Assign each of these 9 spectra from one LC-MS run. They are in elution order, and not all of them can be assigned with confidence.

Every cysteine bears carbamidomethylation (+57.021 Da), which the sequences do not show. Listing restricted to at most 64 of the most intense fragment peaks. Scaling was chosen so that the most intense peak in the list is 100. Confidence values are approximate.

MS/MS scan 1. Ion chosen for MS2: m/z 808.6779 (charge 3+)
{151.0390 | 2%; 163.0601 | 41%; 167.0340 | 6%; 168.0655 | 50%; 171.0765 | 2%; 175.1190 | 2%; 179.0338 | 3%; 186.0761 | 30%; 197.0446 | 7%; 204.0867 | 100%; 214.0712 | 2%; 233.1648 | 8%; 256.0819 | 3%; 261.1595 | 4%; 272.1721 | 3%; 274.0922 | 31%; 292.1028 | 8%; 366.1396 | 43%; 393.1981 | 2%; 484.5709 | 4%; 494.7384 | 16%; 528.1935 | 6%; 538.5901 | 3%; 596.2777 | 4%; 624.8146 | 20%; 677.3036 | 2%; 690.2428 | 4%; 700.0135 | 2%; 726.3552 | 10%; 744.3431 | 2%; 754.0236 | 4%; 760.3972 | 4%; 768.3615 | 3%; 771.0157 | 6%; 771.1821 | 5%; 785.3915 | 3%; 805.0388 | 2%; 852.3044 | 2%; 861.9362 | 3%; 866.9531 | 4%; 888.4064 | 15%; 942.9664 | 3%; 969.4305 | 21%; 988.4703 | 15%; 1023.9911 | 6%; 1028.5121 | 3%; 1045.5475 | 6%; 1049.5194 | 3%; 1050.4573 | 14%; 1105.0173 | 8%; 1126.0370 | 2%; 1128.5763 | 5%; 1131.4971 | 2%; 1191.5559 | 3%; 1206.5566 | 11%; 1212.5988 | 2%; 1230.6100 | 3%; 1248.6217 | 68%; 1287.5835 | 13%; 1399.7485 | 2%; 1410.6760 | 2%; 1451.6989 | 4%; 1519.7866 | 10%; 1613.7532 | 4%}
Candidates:
1. FLPSNGSAPR, glycosylated (about 1378 Da of glycan, composition uncertain) (prob. 0.90)
Fragment assignments: y1 175.1190, y2 272.1721, y8 785.3915, y8^2 393.1981, b2 261.1595, y8-NH3 768.3615, a2 233.1648, HexNAc-2H2O oxonium 168.0655, HexNAc-H2O oxonium 186.0761, HexNAc oxonium 204.0867, HexHexNAc oxonium 366.1396, Y2^3 484.5709, Hex2HexNAc oxonium 528.1935, Y3^3 538.5901, Y1^2 624.8146, Y2^2 726.3552, Y4^2 888.4064, Y5^2 969.4305, Y0 1045.5475, Y1 1248.6217, Y2 1451.6989, Y3 1613.7532

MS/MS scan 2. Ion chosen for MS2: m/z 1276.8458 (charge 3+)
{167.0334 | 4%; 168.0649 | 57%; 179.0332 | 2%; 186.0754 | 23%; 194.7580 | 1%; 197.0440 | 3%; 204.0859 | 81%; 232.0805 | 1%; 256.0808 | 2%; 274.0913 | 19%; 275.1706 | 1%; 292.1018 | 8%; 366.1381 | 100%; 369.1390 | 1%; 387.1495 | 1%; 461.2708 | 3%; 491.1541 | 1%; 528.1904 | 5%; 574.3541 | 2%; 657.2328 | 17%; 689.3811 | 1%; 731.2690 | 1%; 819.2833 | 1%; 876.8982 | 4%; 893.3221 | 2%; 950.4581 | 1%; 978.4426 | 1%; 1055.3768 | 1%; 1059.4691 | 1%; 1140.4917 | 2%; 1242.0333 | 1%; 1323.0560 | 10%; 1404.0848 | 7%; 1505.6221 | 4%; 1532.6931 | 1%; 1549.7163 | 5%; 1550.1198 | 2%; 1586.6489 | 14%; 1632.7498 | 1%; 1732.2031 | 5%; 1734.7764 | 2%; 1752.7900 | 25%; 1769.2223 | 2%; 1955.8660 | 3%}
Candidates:
1. EDAAVN[+2278.8092]CTDISVQK (prob. 0.90)
Error: -0.7 ppm
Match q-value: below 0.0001
Fragment assignments: y2 275.1706, y4 461.2708, y5 574.3541, y6 689.3811, y8 950.4581, b4 387.1495, b4-H2O 369.1390, HexNAc-2H2O oxonium 168.0649, HexNAc-H2O oxonium 186.0754, HexNAc oxonium 204.0859, NeuAc-H2O oxonium 274.0913, NeuAc oxonium 292.1018, HexHexNAc oxonium 366.1381, Hex2HexNAc oxonium 528.1904, HexHexNAcNeuAc oxonium 657.2328, Y1^2 876.8982, Y2^2 978.4426, Y3^2 1059.4691, Y4^2 1140.4917, Y0 1549.7163, Y1 1752.7900, Y2 1955.8660, internal NCTD 491.1541

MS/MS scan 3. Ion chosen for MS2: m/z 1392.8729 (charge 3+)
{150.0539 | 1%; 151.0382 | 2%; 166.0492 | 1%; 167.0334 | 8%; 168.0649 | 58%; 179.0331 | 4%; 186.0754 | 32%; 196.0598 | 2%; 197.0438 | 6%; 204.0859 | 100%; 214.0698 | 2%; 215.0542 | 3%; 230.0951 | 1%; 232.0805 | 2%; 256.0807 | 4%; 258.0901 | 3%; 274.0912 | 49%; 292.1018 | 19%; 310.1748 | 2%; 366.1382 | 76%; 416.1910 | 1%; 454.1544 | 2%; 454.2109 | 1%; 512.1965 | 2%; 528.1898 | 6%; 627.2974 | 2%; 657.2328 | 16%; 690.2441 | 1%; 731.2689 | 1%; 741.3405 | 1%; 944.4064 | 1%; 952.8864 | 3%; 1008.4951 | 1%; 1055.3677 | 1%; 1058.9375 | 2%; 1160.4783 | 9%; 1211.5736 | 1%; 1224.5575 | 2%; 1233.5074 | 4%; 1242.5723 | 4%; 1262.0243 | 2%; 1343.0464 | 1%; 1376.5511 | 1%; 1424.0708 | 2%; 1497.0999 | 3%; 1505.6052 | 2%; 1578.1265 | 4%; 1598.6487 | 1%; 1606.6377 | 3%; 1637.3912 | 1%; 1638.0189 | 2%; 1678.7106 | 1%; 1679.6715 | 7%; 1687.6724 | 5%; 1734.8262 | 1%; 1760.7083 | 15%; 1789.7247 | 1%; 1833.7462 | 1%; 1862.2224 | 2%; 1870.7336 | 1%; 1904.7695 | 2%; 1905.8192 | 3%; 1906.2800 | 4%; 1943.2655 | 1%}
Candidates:
1. AWGTPCEM[+15.9949]CPAVN[+2059.7349]TSEYK (prob. 0.90)
Error: -1.9 ppm
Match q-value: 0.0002
Fragment assignments: y2 310.1748, y5 627.2974, y6 741.3405, y9 1008.4951, b4 416.1910, b12 1376.5511, HexNAc-2H2O oxonium 168.0649, HexNAc-H2O oxonium 186.0754, HexNAc oxonium 204.0859, NeuAc-H2O oxonium 274.0912, NeuAc oxonium 292.1018, HexHexNAc oxonium 366.1382, HexHexNAcFuc oxonium 512.1965, Hex2HexNAc oxonium 528.1898, HexHexNAcNeuAc oxonium 657.2328, Y0^2 1058.9375, Y1^2 1160.4783, Y1+Fuc^2 1233.5074, Y2^2 1262.0243, Y3^2 1343.0464, Y4^2 1424.0708, internal PC-CO 230.0951, internal PC 258.0901

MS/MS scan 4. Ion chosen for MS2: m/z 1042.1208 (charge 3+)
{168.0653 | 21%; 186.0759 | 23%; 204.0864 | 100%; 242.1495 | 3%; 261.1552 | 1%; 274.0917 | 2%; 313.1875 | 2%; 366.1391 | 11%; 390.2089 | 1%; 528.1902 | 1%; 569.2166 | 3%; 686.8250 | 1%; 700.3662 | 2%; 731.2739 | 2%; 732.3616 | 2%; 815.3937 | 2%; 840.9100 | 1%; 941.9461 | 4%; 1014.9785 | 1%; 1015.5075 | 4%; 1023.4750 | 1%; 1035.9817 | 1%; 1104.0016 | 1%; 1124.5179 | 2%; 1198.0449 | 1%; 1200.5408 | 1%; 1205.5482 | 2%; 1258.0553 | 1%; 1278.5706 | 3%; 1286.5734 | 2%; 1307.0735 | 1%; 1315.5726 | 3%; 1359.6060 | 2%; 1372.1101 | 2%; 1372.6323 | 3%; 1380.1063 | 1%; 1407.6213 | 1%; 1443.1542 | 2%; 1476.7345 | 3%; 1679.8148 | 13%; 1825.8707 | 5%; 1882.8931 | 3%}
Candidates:
1. YAN[+1647.6132]ITVDYLYNK (prob. 0.90)
Error: -0.7 ppm
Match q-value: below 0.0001
Fragment assignments: y2 261.1552, y5 700.3662, y6 815.3937, y8 1015.5075, HexNAc-2H2O oxonium 168.0653, HexNAc-H2O oxonium 186.0759, HexNAc oxonium 204.0864, HexHexNAc oxonium 366.1391, Hex2HexNAc oxonium 528.1902, Y2^2 941.9461, Y2+Fuc^2 1014.9785, Y4^2 1104.0016, Y0 1476.7345, Y1 1679.8148, Y1+Fuc 1825.8707, Y2 1882.8931

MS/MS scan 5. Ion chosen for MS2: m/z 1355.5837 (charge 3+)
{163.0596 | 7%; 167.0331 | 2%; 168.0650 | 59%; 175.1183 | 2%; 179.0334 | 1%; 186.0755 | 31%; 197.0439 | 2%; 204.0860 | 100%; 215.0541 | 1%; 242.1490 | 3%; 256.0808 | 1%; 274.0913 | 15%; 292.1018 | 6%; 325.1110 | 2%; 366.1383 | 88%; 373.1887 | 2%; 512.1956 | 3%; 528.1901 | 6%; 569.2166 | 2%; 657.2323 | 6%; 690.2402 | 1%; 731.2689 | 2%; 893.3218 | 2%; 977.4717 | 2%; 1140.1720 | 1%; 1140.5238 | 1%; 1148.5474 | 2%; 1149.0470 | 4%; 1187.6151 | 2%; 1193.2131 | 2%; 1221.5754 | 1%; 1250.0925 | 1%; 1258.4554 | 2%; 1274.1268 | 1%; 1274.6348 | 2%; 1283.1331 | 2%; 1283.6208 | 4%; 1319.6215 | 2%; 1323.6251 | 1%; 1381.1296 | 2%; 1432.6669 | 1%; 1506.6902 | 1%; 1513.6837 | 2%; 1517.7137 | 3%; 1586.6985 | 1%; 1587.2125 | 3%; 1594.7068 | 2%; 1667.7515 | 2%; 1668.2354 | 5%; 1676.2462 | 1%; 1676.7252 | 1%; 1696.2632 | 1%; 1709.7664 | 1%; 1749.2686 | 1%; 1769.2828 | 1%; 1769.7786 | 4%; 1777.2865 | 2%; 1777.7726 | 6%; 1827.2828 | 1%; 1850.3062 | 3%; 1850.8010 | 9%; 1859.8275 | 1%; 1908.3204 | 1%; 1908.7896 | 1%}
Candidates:
1. IQMLSFAGEPLPQNSSM[+15.9949]AR carrying about 1972 Da of N-glycan of unsettled composition (prob. 0.90)
Fragment assignments: y1 175.1183, b2 242.1490, b3 373.1887, b9 977.4717, b11 1187.6151, HexNAc-2H2O oxonium 168.0650, HexNAc-H2O oxonium 186.0755, HexNAc oxonium 204.0860, HexHexNAc oxonium 366.1383, HexHexNAcFuc oxonium 512.1956, Hex2HexNAc oxonium 528.1901, Y1^2 1148.5474, Y1+Fuc^2 1221.5754, Y2^2 1250.0925, Y1^2 iso1 1149.0470

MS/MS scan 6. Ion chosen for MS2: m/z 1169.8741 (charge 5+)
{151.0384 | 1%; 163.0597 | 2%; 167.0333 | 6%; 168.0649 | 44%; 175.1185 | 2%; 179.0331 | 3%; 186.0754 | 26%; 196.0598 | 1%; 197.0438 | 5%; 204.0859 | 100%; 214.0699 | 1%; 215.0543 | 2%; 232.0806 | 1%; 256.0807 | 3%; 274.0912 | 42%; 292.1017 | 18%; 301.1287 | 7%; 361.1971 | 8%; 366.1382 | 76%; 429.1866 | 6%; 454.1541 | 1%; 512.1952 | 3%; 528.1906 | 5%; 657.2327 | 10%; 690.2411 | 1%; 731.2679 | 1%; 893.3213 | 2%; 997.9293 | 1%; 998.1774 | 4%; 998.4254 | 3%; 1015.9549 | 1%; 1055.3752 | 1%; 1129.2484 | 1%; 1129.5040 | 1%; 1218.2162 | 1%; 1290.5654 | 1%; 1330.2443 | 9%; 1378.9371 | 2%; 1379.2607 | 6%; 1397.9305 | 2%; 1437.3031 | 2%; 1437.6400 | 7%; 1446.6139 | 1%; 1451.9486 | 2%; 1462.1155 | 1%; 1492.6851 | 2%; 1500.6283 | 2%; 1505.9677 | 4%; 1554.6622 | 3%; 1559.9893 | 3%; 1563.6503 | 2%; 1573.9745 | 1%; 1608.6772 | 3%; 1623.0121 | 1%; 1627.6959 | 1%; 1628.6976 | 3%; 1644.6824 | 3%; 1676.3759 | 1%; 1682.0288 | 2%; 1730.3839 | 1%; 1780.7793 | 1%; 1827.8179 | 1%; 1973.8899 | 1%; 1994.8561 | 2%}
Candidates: no peptide assigned

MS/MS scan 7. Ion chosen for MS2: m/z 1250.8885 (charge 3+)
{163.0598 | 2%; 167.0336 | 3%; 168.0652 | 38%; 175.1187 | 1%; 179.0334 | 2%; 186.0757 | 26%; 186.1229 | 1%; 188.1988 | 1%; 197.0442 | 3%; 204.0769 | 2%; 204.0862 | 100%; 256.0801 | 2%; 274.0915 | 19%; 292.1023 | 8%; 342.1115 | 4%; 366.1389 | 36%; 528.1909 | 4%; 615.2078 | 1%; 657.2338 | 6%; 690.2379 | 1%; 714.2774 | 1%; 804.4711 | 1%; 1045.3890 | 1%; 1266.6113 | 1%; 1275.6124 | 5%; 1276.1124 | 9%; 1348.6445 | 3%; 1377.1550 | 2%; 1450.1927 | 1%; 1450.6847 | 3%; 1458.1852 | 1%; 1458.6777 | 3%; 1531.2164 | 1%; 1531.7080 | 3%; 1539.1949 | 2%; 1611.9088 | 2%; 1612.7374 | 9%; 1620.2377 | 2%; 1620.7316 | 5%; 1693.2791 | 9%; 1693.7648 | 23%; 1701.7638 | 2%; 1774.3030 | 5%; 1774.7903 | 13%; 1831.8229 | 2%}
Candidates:
1. LAGKPTHVNVSVVMAEVDGTCY, glycosylated (about 1404 Da of glycan, composition uncertain) (prob. 0.90)
Fragment assignments: y2 342.1115, y5 615.2078, y6 714.2774, y9 1045.3890, b8 804.4711, HexNAc-2H2O oxonium 168.0652, HexNAc-H2O oxonium 186.0757, HexNAc oxonium 204.0862, HexHexNAc oxonium 366.1389, Hex2HexNAc oxonium 528.1909, Y1^2 1275.6124, Y1+Fuc^2 1348.6445, Y2^2 1377.1550, Y2+Fuc^2 1450.1927, Y3^2 1458.1852, Y4^2 1539.1949, Y5^2 1620.2377, internal GK 186.1229, Y1^2 iso1 1276.1124, Y2+Fuc^2 iso1 1450.6847, Y3^2 iso1 1458.6777, Y5^2 iso1 1620.7316

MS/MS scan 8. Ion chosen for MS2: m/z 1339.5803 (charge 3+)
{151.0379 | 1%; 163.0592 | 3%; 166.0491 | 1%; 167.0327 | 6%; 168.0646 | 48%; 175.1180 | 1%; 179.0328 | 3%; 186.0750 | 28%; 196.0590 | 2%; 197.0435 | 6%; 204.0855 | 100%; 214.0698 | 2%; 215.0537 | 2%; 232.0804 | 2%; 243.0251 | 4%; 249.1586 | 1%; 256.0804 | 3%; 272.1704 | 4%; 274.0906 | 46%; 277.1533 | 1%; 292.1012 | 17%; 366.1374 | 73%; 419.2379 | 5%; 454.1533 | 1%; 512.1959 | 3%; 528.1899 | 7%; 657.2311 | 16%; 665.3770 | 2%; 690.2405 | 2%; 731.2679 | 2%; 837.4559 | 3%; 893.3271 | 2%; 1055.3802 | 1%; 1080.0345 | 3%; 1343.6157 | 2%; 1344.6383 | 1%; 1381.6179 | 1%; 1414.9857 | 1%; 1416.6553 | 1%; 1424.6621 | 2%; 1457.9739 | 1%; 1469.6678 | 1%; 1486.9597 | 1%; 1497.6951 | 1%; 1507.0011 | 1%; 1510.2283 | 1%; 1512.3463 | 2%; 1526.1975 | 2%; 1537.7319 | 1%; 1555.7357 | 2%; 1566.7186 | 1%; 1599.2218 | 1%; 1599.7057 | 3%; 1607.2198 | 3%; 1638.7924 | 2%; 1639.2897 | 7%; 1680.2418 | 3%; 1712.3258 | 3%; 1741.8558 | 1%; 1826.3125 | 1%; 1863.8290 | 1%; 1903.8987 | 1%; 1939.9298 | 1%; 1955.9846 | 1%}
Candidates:
1. IYVLDGTQN[+2059.7349]DTAFVFPR selected as M+1 (prob. 0.90)
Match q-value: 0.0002
Fragment assignments: y1 175.1180, y2 272.1704, y3 419.2379, y5 665.3770, y7 837.4559, b2 277.1533, b14 1537.7319, a2 249.1586, HexNAc-2H2O oxonium 168.0646, HexNAc-H2O oxonium 186.0750, HexNAc oxonium 204.0855, NeuAc-H2O oxonium 274.0906, NeuAc oxonium 292.1012, HexHexNAc oxonium 366.1374, HexHexNAcFuc oxonium 512.1959, Hex2HexNAc oxonium 528.1899, HexHexNAcNeuAc oxonium 657.2311, Y1^2 1080.0345, Y4^2 1343.6157, Y0 1955.9846

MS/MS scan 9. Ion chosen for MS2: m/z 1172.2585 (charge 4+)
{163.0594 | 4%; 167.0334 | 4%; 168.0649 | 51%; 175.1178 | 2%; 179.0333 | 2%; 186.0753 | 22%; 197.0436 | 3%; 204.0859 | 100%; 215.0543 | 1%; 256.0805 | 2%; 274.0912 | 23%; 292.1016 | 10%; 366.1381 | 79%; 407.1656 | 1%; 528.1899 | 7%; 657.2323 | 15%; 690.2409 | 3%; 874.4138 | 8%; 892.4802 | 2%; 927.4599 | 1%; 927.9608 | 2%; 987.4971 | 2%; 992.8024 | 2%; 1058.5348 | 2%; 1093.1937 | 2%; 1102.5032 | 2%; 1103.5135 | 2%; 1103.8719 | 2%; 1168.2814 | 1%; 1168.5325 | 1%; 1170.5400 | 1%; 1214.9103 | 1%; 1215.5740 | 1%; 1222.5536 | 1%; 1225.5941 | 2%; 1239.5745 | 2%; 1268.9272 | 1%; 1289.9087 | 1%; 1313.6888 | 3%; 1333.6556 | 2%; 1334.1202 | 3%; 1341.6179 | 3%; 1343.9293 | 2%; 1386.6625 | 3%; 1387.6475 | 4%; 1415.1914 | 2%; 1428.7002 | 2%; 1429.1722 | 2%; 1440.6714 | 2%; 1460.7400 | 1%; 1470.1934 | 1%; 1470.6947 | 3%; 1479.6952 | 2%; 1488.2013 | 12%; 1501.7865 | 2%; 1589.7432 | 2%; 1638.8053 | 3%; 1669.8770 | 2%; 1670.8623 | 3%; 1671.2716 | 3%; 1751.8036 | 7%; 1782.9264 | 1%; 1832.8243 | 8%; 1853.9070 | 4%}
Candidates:
1. NISDGFDGIPDNVDAALALPAHSYSGR carrying about 1914 Da of N-glycan of unsettled composition (prob. 0.90)
Fragment assignments: y1 175.1178, y8 874.4138, y9 987.4971, y10 1058.5348, y13 1313.6888, y18 1853.9070, y18^2 927.4599, HexNAc-2H2O oxonium 168.0649, HexNAc-H2O oxonium 186.0753, HexNAc oxonium 204.0859, NeuAc-H2O oxonium 274.0912, NeuAc oxonium 292.1016, HexHexNAc oxonium 366.1381, Hex2HexNAc oxonium 528.1899, HexHexNAcNeuAc oxonium 657.2323, Y0^2 1386.6625, Y1^2 1488.2013, Y2^2 1589.7432, Y4^2 1751.8036, Y5^2 1832.8243, y18^2 iso1 927.9608

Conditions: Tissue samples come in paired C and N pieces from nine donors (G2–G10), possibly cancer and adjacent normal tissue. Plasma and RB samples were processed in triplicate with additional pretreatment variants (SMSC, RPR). Proteins were subjected to digestion with trypsin. Fragmentation was carried out by HCD.